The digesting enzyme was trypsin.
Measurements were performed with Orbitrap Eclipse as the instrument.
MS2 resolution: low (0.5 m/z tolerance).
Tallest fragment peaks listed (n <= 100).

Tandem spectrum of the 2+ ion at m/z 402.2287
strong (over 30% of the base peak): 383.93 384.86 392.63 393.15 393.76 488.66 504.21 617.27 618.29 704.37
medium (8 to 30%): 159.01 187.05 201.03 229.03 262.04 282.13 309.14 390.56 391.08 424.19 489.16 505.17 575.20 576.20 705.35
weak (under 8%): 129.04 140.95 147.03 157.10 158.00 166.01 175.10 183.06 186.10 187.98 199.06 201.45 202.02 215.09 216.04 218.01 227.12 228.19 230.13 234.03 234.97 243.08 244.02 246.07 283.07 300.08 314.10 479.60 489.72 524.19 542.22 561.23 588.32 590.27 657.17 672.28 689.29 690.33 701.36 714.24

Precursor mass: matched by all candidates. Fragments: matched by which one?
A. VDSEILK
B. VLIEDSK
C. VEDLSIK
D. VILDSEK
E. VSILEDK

Pick E, VSILEDK. Counting the matched b and y ions gives 4 for A, 4 for B, 5 for C, 3 for D and 11 for E.

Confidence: near certain
Fragment assignments: y5+ (617.27) | precursor-H2O++ (393.15) | y4+ (504.21) | y6+ (704.37) | y5+ iso1 (618.29) | b2+ (187.05) | y6+ iso1 (705.35) | b3-H2O+ (282.13) | a2+ (159.01) | y3+ (391.08) | y5++ (309.14) | y2+ (262.04) | y4+ iso1 (505.17) | b5-H2O+ (524.19) | b5+ (542.22) | b6+ (657.17) | y1-H2O+ (129.04) | y1+ (147.03)